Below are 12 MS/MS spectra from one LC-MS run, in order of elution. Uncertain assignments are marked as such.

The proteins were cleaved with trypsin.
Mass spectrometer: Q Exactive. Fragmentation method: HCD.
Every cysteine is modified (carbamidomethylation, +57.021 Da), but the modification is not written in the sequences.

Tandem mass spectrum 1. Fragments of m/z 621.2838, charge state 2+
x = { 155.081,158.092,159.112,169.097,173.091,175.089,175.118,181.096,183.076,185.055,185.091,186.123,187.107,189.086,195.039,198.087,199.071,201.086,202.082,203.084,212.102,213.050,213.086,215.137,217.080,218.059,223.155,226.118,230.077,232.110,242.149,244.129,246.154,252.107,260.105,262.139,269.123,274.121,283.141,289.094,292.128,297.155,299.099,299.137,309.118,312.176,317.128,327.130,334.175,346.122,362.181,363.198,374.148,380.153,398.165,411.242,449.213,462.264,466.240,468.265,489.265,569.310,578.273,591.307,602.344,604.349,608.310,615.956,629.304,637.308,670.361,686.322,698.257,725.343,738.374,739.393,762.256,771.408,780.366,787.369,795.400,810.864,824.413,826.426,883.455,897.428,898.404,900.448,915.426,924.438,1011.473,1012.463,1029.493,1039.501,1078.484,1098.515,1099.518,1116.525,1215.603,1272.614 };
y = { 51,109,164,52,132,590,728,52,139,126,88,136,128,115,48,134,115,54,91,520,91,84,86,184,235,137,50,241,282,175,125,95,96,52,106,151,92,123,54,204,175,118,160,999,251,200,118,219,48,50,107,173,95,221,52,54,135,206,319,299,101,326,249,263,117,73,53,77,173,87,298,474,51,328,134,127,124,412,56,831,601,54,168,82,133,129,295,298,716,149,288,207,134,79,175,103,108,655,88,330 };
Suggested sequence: DNSEGFEVSTR picked at isotope +1 [very likely, 90%]
Peak identities: y1 175.118 | y3 363.198 | y4 462.264 | y5 591.307 | y6 738.374 | y7 795.400 | y8 924.438 | y9 1011.473 | b2 230.077 | y1-NH3 158.092 | b2-NH3 213.050 | b3-H2O 299.099 | b7-NH3 762.256 | a2 202.082

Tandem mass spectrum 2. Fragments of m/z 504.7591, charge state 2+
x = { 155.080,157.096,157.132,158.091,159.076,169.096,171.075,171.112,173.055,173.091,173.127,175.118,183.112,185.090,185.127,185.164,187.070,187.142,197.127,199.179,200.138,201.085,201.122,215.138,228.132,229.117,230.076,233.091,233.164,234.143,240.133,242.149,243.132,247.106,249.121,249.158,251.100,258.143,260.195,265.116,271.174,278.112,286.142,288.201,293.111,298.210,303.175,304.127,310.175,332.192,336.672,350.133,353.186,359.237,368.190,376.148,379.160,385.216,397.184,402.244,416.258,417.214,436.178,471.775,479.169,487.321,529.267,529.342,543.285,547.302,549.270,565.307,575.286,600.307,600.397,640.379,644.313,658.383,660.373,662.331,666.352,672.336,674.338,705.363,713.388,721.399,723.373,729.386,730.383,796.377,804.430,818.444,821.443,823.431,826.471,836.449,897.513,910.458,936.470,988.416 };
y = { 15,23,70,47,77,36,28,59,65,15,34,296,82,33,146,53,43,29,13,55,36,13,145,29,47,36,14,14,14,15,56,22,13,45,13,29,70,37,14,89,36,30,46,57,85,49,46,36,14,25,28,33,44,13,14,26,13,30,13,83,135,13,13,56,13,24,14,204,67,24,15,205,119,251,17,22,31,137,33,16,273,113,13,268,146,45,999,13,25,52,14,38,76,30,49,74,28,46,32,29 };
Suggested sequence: GDIGTYNLR [near certain, 99%]
Peak identities: y1 175.118 | y2 288.201 | y3 402.244 | y4 565.307 | y5 666.352 | y6 723.373 | y7 836.449 | b2 173.055 | y1-NH3 158.091 | y2-NH3 271.174 | y3-NH3 385.216 | y6-H2O 705.363 | y6-H2O++ 353.186 | y7-H2O 818.444 | a3 258.143 | GT internal 159.076 | IG internal 171.112 | NL-CO internal 200.138 | DI-CO internal 201.122 | NL internal 228.132 | DI internal 229.117 | TY-H2O internal 247.106 | TY internal 265.116 | YN internal 278.112 | TYN internal 379.160 | GTYN internal 436.178

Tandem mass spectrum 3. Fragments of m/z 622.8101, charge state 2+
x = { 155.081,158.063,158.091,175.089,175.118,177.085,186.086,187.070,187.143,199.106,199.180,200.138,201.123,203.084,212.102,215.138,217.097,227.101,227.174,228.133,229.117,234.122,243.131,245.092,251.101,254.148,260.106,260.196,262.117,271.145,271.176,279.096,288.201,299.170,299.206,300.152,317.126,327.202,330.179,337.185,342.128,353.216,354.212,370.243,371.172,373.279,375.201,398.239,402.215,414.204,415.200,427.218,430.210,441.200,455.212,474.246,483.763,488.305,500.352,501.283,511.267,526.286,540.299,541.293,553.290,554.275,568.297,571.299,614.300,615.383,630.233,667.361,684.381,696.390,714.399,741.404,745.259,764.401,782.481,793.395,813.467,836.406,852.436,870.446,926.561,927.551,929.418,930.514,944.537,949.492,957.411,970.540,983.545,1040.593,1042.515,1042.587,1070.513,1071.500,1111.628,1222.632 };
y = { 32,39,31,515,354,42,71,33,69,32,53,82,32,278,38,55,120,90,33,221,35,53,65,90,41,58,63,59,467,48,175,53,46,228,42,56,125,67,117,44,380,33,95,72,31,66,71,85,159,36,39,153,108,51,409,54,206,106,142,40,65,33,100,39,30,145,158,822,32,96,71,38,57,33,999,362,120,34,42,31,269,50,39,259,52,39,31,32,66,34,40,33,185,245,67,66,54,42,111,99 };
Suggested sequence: no reliable match

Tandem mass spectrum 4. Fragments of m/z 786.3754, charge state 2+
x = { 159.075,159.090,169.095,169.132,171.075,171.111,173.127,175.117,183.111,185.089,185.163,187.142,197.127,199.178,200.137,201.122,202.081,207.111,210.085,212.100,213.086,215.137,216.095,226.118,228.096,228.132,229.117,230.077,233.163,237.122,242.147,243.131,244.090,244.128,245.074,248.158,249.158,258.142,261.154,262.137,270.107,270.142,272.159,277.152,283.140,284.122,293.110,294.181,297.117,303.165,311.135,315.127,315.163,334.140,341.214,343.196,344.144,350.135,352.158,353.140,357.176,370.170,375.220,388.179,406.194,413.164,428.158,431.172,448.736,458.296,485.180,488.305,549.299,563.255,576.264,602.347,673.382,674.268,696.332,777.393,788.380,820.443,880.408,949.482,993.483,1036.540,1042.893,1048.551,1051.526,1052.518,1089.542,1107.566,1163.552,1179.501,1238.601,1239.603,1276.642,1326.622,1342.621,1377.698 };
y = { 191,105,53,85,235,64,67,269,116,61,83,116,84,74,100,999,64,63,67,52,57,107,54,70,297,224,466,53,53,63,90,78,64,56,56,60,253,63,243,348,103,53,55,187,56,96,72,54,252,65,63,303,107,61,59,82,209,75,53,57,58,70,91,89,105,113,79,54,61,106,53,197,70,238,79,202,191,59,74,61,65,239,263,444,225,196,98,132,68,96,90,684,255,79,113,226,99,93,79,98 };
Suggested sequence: GSTSMGTEFANLIDK picked at isotope +1 [near certain, 99%]
Peak identities: y2 262.137 | y3 375.220 | y4 488.305 | y5 602.347 | y6 673.382 | y7 820.443 | y8 949.482 | y10 1107.566 | y11 1238.601 | y2-H2O 244.128 | y10-H2O 1089.542 | b3-H2O 228.096 | b4-H2O 315.127 | b12-NH3 1179.501 | NLI internal 341.214 | y11 iso1 1239.603

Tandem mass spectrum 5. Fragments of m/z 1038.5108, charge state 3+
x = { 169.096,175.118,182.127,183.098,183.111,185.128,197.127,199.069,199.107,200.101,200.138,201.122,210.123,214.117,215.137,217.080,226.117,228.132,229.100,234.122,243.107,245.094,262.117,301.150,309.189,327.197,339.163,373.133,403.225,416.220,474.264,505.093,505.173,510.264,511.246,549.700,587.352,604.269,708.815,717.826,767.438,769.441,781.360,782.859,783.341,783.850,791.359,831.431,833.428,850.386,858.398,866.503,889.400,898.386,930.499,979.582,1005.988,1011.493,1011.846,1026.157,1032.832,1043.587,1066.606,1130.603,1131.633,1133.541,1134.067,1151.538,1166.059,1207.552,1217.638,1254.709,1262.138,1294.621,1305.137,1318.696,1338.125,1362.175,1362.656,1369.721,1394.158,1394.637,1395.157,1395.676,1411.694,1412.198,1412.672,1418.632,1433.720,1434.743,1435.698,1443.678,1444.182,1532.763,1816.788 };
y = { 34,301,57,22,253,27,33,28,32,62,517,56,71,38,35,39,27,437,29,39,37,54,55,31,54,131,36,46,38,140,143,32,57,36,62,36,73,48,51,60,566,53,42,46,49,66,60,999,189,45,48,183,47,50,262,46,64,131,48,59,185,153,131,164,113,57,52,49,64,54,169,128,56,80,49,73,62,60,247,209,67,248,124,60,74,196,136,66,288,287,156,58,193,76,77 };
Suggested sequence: QVVNSQQTNEGLNFVDTSSLVPM[+15.9949]IAIDR and a sodium ion in place of a proton (+21.982 Da), position not fixed by the fragments [very likely, 90%]
Peak identities: y1 175.118 | y3 403.225 | y4 474.264 | y5 587.352 | y7 831.431 | y7++ 416.220 | y8 930.499 | y9 1043.587 | y10 1130.603 | y11 1217.638 | y12 1318.696 | y13 1433.720 | y25++ 1394.158 | y26++ 1443.678 | b2 228.132 | b3 327.197 | y7-CH4SO 767.438 | y8-CH4SO 866.503 | y9-CH4SO 979.582 | y13-CH4SO 1369.721 | y26-CH4SO++ 1411.694 | b2-H2O 210.123 | b3-H2O 309.189 | b5-H2O 510.264 | b5-NH3 511.246 | a2 200.138 | p-NH3+++ 1032.832 | SL-H2O internal 183.111 | IA internal 185.128 | VP internal 197.127 | DT-H2O internal 199.069 | SL internal 201.122 | VN internal 214.117 | DT internal 217.080 | NF-CO internal 234.122 | PM[+15.9949] internal 245.094 | NF internal 262.117 | VNS internal 301.150 | y26-CH4SO++ iso1 1412.198 | y26++ iso1 1444.182

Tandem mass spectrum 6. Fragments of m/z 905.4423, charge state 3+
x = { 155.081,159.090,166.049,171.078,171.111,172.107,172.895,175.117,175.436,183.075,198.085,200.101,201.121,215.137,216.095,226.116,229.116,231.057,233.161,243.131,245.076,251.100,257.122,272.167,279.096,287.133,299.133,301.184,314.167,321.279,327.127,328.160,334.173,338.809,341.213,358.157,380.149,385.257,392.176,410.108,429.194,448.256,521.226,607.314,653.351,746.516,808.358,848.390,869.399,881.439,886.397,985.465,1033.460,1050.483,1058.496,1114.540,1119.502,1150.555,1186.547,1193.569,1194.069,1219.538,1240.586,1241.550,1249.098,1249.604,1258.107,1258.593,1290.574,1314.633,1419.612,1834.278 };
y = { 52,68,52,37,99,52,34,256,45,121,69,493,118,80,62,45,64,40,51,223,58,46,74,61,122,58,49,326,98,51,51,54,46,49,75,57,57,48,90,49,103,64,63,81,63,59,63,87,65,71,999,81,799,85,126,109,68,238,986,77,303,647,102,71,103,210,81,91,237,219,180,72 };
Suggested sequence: AQQSALENDSLELKPFGYDIFGDR picked at isotope +1 [toss-up, 55%]; alternatively AQQSALEN[+0.9840]DSLELKPFGYDIFGDR [long shot, 35%]
Peak identities (best match): y1 175.117 | y5 607.314 | y10 1186.547 | y11 1314.633 | y19++ 1114.540 | y21++ 1193.569 | b2 200.101 | b3 328.160 | b2-NH3 183.075 | a2 172.107 | QSA internal 287.133 | ALE internal 314.167 | YDI internal 392.176 | y21++ iso1 1194.069

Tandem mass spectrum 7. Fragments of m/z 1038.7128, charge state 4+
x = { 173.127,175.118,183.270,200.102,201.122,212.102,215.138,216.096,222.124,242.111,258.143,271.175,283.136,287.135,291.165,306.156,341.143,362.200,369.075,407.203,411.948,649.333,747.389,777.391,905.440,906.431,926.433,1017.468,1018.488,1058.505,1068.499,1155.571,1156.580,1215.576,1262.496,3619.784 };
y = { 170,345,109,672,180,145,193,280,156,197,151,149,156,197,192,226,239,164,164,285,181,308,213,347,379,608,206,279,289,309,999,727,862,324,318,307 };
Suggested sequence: GAASPSFNELFM[+15.9949]SADNANHPFADDPTSQFYQQELTMR picked at isotope +1 [likely, 75%]
Peak identities: y1 175.118 | y2 306.156 | y3 407.203 | y5 649.333 | y6 777.391 | y7 905.440 | y8 1068.499 | y9 1215.576 | b3 200.102 | b4 287.135

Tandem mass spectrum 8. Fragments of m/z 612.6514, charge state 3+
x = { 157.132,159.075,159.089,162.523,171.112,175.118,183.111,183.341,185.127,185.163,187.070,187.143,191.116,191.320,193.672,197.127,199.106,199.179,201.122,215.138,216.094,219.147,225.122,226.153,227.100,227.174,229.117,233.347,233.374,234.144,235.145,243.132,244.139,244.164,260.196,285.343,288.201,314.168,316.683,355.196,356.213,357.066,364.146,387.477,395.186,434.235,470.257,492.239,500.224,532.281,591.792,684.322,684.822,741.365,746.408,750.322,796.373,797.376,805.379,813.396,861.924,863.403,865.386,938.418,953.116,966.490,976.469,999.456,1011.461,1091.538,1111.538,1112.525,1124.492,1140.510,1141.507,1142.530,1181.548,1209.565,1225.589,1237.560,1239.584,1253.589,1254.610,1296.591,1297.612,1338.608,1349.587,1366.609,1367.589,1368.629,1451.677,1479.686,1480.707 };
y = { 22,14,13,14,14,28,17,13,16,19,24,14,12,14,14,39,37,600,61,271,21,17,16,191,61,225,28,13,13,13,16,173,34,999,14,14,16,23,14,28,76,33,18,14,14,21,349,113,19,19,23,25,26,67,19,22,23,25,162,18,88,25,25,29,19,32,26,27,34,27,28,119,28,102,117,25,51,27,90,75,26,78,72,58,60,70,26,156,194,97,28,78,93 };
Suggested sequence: ILELADALDNYIPEPK plus a sodium ion in place of a proton (+21.982 Da), site not determined [very likely, 90%]
Peak identities: y2 244.164 | y4 470.257 | y6 746.408 | y11 1296.591 | y12++ 684.322 | y13 1480.707 | y14++ 805.379 | y15++ 861.924 | b2 227.174 | b3 356.213 | b9 976.469 | b11 1253.589 | y2-H2O 226.153 | y3-H2O 355.196 | y14-H2O++ 796.373 | a2 199.179 | a11 1225.589 | LA-CO internal 157.132 | LA internal 185.127 | PE-CO internal 199.106 | LD-CO internal 201.122 | LE-CO internal 215.138 | LE-H2O internal 225.122 | PE internal 227.100 | LD internal 229.117 | LE internal 243.132 | ELA internal 314.168 | y12++ iso1 684.822

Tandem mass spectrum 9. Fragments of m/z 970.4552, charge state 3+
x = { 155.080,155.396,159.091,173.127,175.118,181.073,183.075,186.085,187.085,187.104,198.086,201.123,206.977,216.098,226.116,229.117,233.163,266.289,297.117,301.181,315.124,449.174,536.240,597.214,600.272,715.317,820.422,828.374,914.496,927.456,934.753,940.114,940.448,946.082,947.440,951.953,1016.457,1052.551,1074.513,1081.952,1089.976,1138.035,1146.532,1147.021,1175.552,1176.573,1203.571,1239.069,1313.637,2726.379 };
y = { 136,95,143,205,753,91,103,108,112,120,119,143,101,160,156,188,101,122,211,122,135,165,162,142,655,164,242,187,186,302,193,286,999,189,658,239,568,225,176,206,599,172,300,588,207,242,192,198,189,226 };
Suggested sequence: EANTSLLFGSSSENASHTFVLDYFDR picked at isotope +2 [very likely, 90%]
Peak identities: y1 175.118 | y4 600.272 | y5 715.317 | y6 828.374 | y7 927.456 | y8 1074.513 | y9 1175.552 | y18++ 1016.457 | y19++ 1089.976 | y20++ 1146.532 | b3 315.124 | y20-NH3++ 1138.035 | b2-H2O 183.075 | b3-H2O 297.117 | b12-H2O 1176.573

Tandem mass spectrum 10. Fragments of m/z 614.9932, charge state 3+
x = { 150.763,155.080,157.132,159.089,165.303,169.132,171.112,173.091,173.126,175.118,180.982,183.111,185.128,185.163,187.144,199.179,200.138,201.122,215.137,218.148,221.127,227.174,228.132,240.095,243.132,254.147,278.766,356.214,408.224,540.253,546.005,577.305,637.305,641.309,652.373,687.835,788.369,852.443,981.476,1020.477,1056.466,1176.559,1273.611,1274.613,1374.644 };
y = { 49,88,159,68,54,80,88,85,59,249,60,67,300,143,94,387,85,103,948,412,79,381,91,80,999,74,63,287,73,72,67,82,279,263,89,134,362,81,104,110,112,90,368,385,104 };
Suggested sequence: IELITPGVAFGFVGSDAK, carrying a sodium ion in place of a proton (+21.982 Da) at an undetermined site [toss-up, 40%]
Peak identities: y2 218.148 | y10 1020.477 | y12 1176.559 | y13 1273.611 | y13++ 637.305 | y14 1374.644 | y14++ 687.835 | b2 243.132 | b3 356.214 | y2-H2O 200.138 | y2-NH3 201.122 | a2 215.137 | PG internal 155.080 | VA internal 171.112 | LI-CO internal 199.179 | LI internal 227.174 | GVA internal 228.132 | PGV internal 254.147 | y13 iso1 1274.613

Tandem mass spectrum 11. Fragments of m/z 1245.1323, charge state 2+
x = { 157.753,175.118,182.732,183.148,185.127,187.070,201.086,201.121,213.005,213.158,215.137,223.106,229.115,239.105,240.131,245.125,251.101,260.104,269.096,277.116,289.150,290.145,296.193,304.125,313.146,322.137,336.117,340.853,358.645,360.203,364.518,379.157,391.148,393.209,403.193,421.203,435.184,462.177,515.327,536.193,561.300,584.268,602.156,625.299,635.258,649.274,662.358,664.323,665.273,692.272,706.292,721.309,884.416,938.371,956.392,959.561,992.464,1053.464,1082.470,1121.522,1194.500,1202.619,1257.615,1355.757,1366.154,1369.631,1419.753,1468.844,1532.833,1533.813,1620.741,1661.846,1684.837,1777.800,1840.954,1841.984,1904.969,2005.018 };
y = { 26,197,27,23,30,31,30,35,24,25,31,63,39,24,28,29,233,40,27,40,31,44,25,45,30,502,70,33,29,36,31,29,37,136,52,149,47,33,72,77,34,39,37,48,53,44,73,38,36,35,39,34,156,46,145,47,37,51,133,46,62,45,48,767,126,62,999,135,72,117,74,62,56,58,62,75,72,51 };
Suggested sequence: SYAVYGDAEIPFSEALLM[+15.9949]GLAVR picked at isotope +1 [very likely, 90%]
Peak identities: y1 175.118 | y5 515.327 | y6 662.358 | y9 959.561 | y13 1419.753 | y14 1532.833 | y18 1904.969 | b2 251.101 | b3 322.137 | b4 421.203 | b5 584.268 | b9 956.392 | y13-CH4SO 1355.757 | y14-CH4SO 1468.844 | y18-CH4SO 1840.954 | b3-H2O 304.125 | b4-H2O 403.193 | b9-H2O 938.371 | a2 223.106 | a4 393.209 | AL internal 185.127 | DA internal 187.070 | AE internal 201.086 | PF internal 245.125 | YGD internal 336.117 | VYGD internal 435.184

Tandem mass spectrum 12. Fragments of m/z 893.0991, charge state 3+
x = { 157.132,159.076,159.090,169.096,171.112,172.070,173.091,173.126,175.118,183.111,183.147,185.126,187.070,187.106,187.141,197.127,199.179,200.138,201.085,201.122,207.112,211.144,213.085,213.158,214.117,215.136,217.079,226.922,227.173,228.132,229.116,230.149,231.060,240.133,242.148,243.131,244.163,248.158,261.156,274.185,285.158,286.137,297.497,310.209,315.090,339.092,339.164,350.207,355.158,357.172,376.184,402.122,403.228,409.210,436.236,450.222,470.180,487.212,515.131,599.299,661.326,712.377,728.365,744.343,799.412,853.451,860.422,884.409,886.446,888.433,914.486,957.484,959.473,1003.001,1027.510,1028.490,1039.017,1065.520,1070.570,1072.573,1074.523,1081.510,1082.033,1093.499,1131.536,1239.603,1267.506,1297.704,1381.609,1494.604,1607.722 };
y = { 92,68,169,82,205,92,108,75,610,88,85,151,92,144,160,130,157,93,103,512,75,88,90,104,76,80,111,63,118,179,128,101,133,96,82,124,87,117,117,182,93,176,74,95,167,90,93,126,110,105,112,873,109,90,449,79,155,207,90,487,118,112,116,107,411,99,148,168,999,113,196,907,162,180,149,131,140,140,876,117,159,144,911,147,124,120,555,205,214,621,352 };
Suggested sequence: DDNGISASELQDLGGIIASSLYSTTK plus a sodium ion in place of a proton (+21.982 Da), site not determined [very likely, 90%]
Peak identities: y2 248.158 | y4 436.236 | y5 599.299 | y6 712.377 | y7 799.412 | y8 886.446 | y9 957.484 | y10 1070.570 | y13 1297.704 | y18++ 959.473 | y19++ 1003.001 | y21++ 1082.033 | b2 231.060 | b4 402.122 | b12 1267.506 | b15 1494.604 | b16 1607.722 | y2-H2O 230.149 | IA-CO internal 157.132 | SA internal 159.076 | GI internal 171.112 | NG internal 172.070 | IS-CO internal 173.126 | IS-H2O internal 183.111 | IA internal 185.126 | II-CO internal 199.179 | IS internal 201.122 | II internal 227.173 | LGG internal 228.132 | DL internal 229.116 | LQ internal 242.148 | DLG internal 286.137 | LQD internal 357.172